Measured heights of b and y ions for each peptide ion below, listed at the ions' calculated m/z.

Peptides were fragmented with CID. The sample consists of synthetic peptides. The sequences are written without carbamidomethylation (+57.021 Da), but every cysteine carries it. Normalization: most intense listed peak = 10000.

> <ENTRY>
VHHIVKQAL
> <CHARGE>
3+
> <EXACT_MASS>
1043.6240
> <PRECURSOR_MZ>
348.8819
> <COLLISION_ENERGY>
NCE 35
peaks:
132.102,"1421"[y1]  187.600,"270"[b3 2+]  203.139,"468"[y2]  230.150,"419"[y4 2+]  237.135,"1521"[b2]  244.142,"474"[b4 2+]
279.684,"2615"[y5 2+]  293.677,"1787"[b5 2+]  331.198,"477"[y3]  336.226,"1538"[y6 2+]  374.194,"3994"[b3]  404.756,"2561"[y7 2+]
421.753,"1554"[b7 2+]  457.272,"5044"[b8 2+]  459.293,"4697"[y4]  473.285,"10000"[y8 2+]  487.278,"1826"[b4]  558.361,"2245"[y5]
586.346,"917"[b5]  671.445,"553"[y6]  714.441,"146"[b6]  808.504,"27"[y7]  842.500,"2"[b7]

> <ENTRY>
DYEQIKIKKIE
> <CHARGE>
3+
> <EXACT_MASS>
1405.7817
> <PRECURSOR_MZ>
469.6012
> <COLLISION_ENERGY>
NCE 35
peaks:
148.060,"218"[y1]  195.123,"34"[y3 2+]  259.171,"63"[y4 2+]  261.145,"776"[y2]  279.098,"1432"[b2]  389.193,"458"[b6 2+]
389.239,"458"[y3]  408.140,"338"[b3]  509.782,"141"[b8 2+]  517.334,"693"[y4]  536.199,"196"[b4]  564.853,"10000"[y9 2+]
573.830,"347"[b9 2+]  630.372,"1842"[b10 2+]  630.419,"1842"[y5]  646.385,"2009"[y10 2+]  649.283,"248"[b5]  758.513,"311"[y6]
777.378,"35"[b6]  871.598,"177"[y7]  890.462,"50"[b7]  999.656,"5"[y8]  1018.557,"27"[b8]  1128.699,"3"[y9]
1146.652,"1"[b9]  1259.736,"1"[b10]

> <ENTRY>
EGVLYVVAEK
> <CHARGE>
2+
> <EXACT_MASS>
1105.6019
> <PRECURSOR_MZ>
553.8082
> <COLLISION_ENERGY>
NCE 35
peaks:
187.071,"233"[b2]  276.155,"262"[y2]  286.140,"707"[b3]  347.193,"1915"[y3]  354.700,"8"[y6 2+]  399.224,"416"[b4]
411.242,"490"[y7 2+]  446.261,"3096"[y4]  460.776,"224"[y8 2+]  489.287,"63"[y9 2+]  545.329,"10000"[y5]  562.287,"140"[b5]
661.356,"367"[b6]  708.393,"6006"[y6]  760.424,"358"[b7]  821.477,"2622"[y7]  831.461,"167"[b8]  920.545,"218"[y8]
960.504,"197"[b9]  977.567,"35"[y9]

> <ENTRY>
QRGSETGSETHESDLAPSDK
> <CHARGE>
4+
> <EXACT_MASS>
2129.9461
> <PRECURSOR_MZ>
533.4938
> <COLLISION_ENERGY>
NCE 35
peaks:
175.090,"8"[y3 2+]  215.114,"5"[b4 2+]  223.616,"1316"[y4 2+]  259.134,"239"[y5 2+]  262.140,"109"[y2]  279.635,"277"[b5 2+]
285.167,"113"[b2]  330.159,"489"[b6 2+]  342.188,"33"[b3]  349.172,"181"[y3]  358.670,"268"[b7 2+]  373.190,"21"[y7 2+]
400.523,"23"[y11 3+]  402.186,"116"[b8 2+]  429.220,"208"[b4]  433.857,"33"[b12 3+]  446.225,"6016"[y4]  462.868,"164"[b13 3+]
466.707,"400"[b9 2+]  472.548,"349"[y13 3+]  481.227,"42"[y9 2+]  491.555,"345"[y14 3+]  501.210,"798"[b14 3+]  517.231,"1131"[b10 2+]
517.262,"1131"[y5]  525.237,"10000"[y15 3+]  549.757,"106"[y10 2+]  558.263,"544"[b5]  562.584,"2007"[b16 3+]  568.252,"39"[y16 3+]
585.760,"48"[b11 2+]  594.935,"47"[b17 3+]  597.262,"27"[y17 3+]  600.281,"937"[y11 2+]  616.269,"43"[y18 3+]  623.945,"12"[b18 3+]
630.346,"234"[y6]  650.282,"73"[b12 2+]  659.311,"371"[b6]  662.287,"97"[b19 3+]  664.802,"569"[y12 2+]  668.303,"152"[y19 3+]
693.798,"156"[b13 2+]  708.318,"1052"[y13 2+]  716.332,"123"[b7]  736.829,"2064"[y14 2+]  745.373,"108"[y7]  751.311,"2783"[b14 2+]
787.352,"674"[y15 2+]  803.364,"8"[b8]  807.853,"4080"[b15 2+]  832.405,"105"[y8]  843.372,"1055"[b16 2+]  851.874,"43"[y16 2+]
895.390,"17"[y17 2+]  932.407,"6"[b9]  961.447,"40"[y9]  1033.454,"8"[b10]

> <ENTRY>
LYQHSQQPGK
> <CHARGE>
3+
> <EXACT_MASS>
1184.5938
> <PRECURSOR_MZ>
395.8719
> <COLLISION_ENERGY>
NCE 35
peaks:
147.113,"795"[y1]  151.097,"23"[y3 2+]  204.134,"291"[y2]  215.126,"1133"[y4 2+]  271.640,"376"[b4 2+]  277.155,"3162"[b2]
279.156,"4114"[y5 2+]  301.187,"1832"[y3]  315.156,"717"[b5 2+]  379.185,"2593"[b6 2+]  391.201,"188"[y7 2+]  405.213,"309"[b3]
429.246,"748"[y4]  443.214,"1838"[b7 2+]  455.230,"8862"[y8 2+]  520.251,"1069"[b9 2+]  536.762,"10000"[y9 2+]  542.272,"353"[b4]
557.304,"1832"[y5]  629.304,"112"[b5]  644.336,"1505"[y6]  757.363,"81"[b6]  781.395,"224"[y7]  885.421,"518"[b7]

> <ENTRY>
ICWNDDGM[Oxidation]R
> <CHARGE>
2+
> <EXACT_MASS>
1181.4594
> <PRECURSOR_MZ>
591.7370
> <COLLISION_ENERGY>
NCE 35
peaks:
175.119,"129"[y1]  274.122,"2651"[b2]  305.118,"4"[y5 2+]  322.154,"79"[y2]  362.140,"6"[y6 2+]  379.176,"600"[y3]
455.180,"230"[y7 2+]  460.201,"504"[b3]  494.203,"982"[y4]  535.195,"3899"[y8 2+]  574.244,"905"[b4]  609.230,"776"[y5]
689.271,"717"[b5]  723.273,"2072"[y6]  804.298,"401"[b6]  861.320,"4"[b7]  909.352,"10000"[y7]  1008.355,"160"[b8]
1069.383,"323"[y8]

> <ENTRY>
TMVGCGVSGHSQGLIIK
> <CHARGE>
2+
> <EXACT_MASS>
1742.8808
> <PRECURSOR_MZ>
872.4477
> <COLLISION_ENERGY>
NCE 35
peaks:
260.197,"385"[y2]  332.164,"112"[b3]  373.281,"939"[y3]  389.185,"37"[b4]  448.272,"22"[y8 2+]  486.365,"291"[y4]
520.298,"76"[y10 2+]  537.229,"41"[b11 2+]  543.386,"1652"[y5]  549.216,"180"[b5]  598.343,"301"[y12 2+]  601.258,"98"[b12 2+]
606.237,"413"[b6]  671.445,"844"[y6]  678.359,"1562"[y13 2+]  686.311,"1112"[b14 2+]  705.306,"1075"[b7]  706.869,"6504"[y14 2+]
742.853,"1378"[b15 2+]  756.404,"8076"[y15 2+]  758.477,"3440"[y7]  792.338,"341"[b8]  799.395,"1128"[b16 2+]  821.924,"709"[y16 2+]
849.359,"435"[b9]  895.536,"1797"[y8]  952.557,"4153"[y9]  986.418,"2180"[b10]  1039.589,"10000"[y10]  1073.450,"771"[b11]
1138.658,"911"[y11]  1195.679,"3354"[y12]  1201.509,"1495"[b12]  1258.530,"327"[b13]  1355.710,"480"[y13]  1371.614,"1650"[b14]
1412.731,"1901"[y14]  1484.698,"2852"[b15]  1511.800,"552"[y15]  1597.782,"1032"[b16]

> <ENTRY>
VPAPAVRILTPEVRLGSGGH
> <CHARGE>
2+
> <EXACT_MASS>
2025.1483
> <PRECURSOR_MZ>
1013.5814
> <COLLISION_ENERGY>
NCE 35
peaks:
357.152,"64"[y4]  365.218,"23"[b4]  414.173,"222"[y5]  436.255,"253"[b5]  504.765,"25"[y10 2+]  527.257,"488"[y6]
535.324,"225"[b6]  555.289,"25"[y11 2+]  558.350,"10"[b11 2+]  622.872,"119"[b12 2+]  668.373,"40"[y13 2+]  672.406,"85"[b13 2+]
683.358,"252"[y7]  691.425,"904"[b7]  746.423,"198"[y14 2+]  782.427,"8711"[y8]  804.509,"361"[b8]  806.998,"208"[b15 2+]
831.476,"54"[y16 2+]  835.509,"300"[b16 2+]  879.025,"329"[b17 2+]  880.002,"2015"[y17 2+]  907.536,"723"[b18 2+]  911.469,"151"[y9]
915.521,"719"[y18 2+]  917.593,"1252"[b9]  964.047,"243"[y19 2+]  1008.522,"28"[y10]  1018.641,"655"[b10]  1109.570,"1276"[y11]
1115.693,"107"[b11]  1222.654,"1155"[y12]  1244.736,"10000"[b12]  1335.738,"1273"[y13]  1343.805,"490"[b13]  1491.839,"31"[y14]
1499.906,"108"[b14]  1590.907,"5"[y15]  1612.990,"14"[b15]  1670.011,"24"[b16]  1757.043,"19"[b17]  1758.997,"70"[y17]
1814.065,"210"[b18]  1830.034,"72"[y18]  1871.086,"21"[b19]  1927.087,"3"[y19]

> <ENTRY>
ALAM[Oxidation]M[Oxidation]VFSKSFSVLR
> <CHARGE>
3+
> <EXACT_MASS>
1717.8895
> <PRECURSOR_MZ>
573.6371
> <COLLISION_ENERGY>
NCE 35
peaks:
175.119,"196"[y1]  185.128,"317"[b2]  194.139,"8"[y3 2+]  237.655,"17"[y4 2+]  256.166,"103"[b3]  288.203,"161"[y2]
311.190,"106"[y5 2+]  387.271,"274"[y3]  403.201,"202"[b4]  418.753,"231"[y7 2+]  462.269,"461"[y8 2+]  474.303,"1376"[y4]
506.254,"1042"[b9 2+]  535.803,"2225"[y9 2+]  550.236,"2146"[b5]  585.338,"291"[y10 2+]  621.372,"627"[y5]  623.304,"283"[b11 2+]
649.305,"298"[b6]  658.855,"790"[y11 2+]  666.820,"244"[b12 2+]  708.404,"552"[y6]  716.354,"181"[b13 2+]  732.373,"866"[y12 2+]
767.891,"10000"[y13 2+]  772.896,"225"[b14 2+]  796.373,"574"[b7]  824.433,"228"[y14 2+]  836.499,"24"[y7]  883.405,"181"[b8]
923.531,"47"[y8]  1011.500,"25"[b9]  1070.599,"17"[y9]  1098.532,"61"[b10]  1245.601,"3"[b11]  1316.703,"2"[y11]
1332.633,"3"[b12]